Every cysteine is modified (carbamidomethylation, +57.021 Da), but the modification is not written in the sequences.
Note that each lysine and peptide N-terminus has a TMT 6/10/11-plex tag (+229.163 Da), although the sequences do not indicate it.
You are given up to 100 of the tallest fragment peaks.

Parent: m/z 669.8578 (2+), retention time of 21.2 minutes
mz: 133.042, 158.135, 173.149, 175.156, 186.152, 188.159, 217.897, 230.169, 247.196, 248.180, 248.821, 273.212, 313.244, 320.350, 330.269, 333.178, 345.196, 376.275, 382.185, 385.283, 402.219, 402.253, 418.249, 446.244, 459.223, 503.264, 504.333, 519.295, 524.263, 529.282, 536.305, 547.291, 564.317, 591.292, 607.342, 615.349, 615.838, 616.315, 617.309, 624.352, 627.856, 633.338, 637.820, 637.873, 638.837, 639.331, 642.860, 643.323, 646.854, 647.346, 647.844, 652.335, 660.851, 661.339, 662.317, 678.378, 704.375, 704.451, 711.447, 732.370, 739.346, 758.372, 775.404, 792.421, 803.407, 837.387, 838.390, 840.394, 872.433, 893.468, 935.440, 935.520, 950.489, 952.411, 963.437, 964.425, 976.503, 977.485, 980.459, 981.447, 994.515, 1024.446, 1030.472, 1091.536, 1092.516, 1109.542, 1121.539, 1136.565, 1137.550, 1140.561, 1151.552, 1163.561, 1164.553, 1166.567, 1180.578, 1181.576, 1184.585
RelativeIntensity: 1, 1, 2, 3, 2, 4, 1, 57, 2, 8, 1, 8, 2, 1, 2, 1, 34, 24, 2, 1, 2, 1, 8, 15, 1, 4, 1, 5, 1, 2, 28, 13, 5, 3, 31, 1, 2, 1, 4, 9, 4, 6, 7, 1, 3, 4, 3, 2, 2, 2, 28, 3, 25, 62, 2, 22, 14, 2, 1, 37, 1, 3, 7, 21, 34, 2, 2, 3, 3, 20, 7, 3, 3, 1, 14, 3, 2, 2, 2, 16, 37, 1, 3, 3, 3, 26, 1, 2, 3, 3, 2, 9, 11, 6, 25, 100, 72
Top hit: DTTNAACK
Est. probability: 99%
Molecular formula: C49[13C]8H97N13[15N]2O19S; Theoretical neutral mass: 1337.7015 Da; Mass error: -0.3 ppm; Intensity explained: 53%; Backbone bonds with an ion: 7 of 7; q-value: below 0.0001; Organism: Felis catus
Peak annotations: imm C(cam) 133.042; tag ion 230.169; b(1) 345.196; y(1) 376.275; a(2) 418.249; b(2) 446.244; a(3) 519.295; b(3)-H2O 529.282; y(2) 536.305; b(3) 547.291; y(3) 607.342; a(4) 633.338; b(4)-H2O 643.323; p-H2O^2 660.851; b(4) 661.339; y(4) 678.378; a(5) 704.375; b(5) 732.370; y(5) 792.421; b(6) 803.407; y(6) 893.468; a(7) 935.440; b(7) 963.437; y(7)-H2O 976.503; y(7)-NH3 977.485; y(7) 994.515

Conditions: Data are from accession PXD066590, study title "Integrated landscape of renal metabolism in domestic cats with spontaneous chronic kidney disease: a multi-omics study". Sampled organism(s): Felis catus. Conditions of this sample: material: kidney cortex. The digest was prepared with trypsin. Data acquired on Orbitrap Fusion Lumos.